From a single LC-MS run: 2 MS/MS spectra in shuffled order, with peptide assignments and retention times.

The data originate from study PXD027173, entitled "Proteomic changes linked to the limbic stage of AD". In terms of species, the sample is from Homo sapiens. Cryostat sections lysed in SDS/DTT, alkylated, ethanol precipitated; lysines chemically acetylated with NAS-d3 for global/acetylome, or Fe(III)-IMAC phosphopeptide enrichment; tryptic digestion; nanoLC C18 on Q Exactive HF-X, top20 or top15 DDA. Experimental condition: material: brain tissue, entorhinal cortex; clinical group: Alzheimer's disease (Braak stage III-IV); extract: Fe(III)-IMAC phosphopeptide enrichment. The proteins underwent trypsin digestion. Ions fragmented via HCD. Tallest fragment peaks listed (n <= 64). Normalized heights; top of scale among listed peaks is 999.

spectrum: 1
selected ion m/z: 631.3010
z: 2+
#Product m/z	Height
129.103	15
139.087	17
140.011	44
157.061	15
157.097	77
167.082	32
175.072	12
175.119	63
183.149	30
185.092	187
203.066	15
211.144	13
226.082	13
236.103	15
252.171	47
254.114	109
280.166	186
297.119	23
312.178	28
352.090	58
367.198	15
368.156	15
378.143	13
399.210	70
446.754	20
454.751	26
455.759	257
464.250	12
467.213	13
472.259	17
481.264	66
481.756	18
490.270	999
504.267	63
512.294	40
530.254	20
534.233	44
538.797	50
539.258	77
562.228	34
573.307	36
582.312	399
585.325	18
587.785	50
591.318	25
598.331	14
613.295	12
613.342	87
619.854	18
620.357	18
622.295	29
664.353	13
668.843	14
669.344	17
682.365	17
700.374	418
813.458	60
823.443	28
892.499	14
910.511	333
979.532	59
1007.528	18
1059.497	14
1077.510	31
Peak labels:
175.119,y1+ +R
312.178,y2+ +H
399.210,y3+ +S
512.294,y4+ +L
613.342,y5+ +T
700.374,y6+ +S
813.458,y7+ +I
910.511,y8+ +P
455.759,y8++
1077.510,y9+ +S(+79.97)
539.258,y9++
587.785,y10++ +P
185.092,b2+ +SP
352.090,b3+ +S(+79.97)
562.228,b5+ +PI
682.365,y6-H2O+
892.499,y8-H2O+
446.754,y8-H2O++
979.532,y9-H3PO4+
1059.497,y9-H2O+
490.270,y9-H3PO4++
530.254,y9-H2O++
538.797,y10-H3PO4++
167.082,b2-H2O+
254.114,b3-H3PO4+
464.250,b5-H3PO4+
157.097,a2+
534.233,a5+
582.312,precursor-H3PO4++
622.295,precursor-H2O++
183.149,int PI-CO
211.144,int PI
378.143,int S(+79.97)PI
Peptide: SPS(+79.97)PISTLSHR
Confidence: 0.99
RT: 59.7 min

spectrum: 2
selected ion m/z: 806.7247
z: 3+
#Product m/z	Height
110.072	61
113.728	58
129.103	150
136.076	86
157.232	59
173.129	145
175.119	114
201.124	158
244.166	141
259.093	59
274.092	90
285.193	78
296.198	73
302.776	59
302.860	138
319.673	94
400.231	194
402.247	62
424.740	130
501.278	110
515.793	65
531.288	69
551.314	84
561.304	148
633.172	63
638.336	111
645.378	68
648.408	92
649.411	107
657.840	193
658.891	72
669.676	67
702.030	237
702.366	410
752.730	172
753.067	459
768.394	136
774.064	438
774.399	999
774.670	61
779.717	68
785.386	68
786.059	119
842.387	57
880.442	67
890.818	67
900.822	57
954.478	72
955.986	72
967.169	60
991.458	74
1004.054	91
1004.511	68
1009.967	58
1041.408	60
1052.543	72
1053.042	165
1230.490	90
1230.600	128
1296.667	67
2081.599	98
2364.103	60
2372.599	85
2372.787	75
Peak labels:
175.119,y1+ +R
400.231,y3+ +PQ
501.278,y4+ +T
638.336,y5+ +H
319.673,y5++
424.740,y7++ +PI
285.193,b3+ +KGV
561.304,b5+ +EF
991.458,b9+
1009.967,b18++
515.793,y9-H3PO4++
551.314,y10-H3PO4++
880.442,y16-H3PO4++
785.386,b15-H3PO4++
774.064,precursor-H3PO4+++
110.072,imm H
774.399,precursor-H3PO4+++ iso1
Peptide: KGVEFPM(+15.99)ADLDALS(+79.97)PIHTPQR
Confidence: 0.99
RT: 115.2 min